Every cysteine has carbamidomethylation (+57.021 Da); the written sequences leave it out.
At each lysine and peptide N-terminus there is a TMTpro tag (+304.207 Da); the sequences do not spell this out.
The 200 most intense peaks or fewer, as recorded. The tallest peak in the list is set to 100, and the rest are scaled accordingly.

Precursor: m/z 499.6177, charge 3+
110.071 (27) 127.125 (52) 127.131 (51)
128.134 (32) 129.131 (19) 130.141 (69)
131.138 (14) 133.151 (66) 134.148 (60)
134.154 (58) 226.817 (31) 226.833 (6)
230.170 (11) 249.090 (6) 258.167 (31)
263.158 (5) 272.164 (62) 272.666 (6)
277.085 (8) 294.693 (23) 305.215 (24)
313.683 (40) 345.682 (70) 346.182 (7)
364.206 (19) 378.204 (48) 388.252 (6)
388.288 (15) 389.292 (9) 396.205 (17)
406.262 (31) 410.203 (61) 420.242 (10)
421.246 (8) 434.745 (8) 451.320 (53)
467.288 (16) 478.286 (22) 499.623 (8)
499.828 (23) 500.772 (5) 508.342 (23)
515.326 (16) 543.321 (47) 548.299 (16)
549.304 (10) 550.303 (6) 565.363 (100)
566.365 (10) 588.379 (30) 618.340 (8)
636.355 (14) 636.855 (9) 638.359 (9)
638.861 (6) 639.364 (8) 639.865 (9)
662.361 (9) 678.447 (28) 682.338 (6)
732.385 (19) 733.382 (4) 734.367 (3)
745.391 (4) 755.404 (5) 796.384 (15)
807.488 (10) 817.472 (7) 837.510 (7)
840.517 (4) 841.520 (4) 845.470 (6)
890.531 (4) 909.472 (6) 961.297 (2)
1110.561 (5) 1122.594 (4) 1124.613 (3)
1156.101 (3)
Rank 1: THM[Oxidation]ELGGK
Posterior probability: 99%
Precursor error: -0.1 ppm; Precursor neutral mass: 1495.831 Da
Labelled peaks: immonium H 110.071, reporter ion 127.125, reporter ion 127.131, reporter ion 128.134, reporter ion 129.131, reporter ion 130.141, reporter ion 131.138, reporter ion 133.151, reporter ion 134.148, reporter ion 134.154, internal-M[Oxidation]E-CO 249.090, b2-H2O++ 263.158, b2++ 272.164, b2++ M+1 272.666, internal-M[Oxidation]E 277.085, intact tag 305.215, b3++ 345.682, b3++ M+1 346.182, b1+ 406.262, b4++ 410.203, y1+ 451.320, parent-CH4SO+++ 478.286, y2+ 508.342, a2+ 515.326, b2+ 543.321, y3+ 565.363, y3+ M+1 566.365, a3+ 662.361, y4+ 678.447, b4-CH4SO+ 755.404, y5+ 807.488, y6-CH4SO+ 890.531

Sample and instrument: Protease for the digest: trypsin. The instrument in this experiment was Orbitrap Fusion Lumos.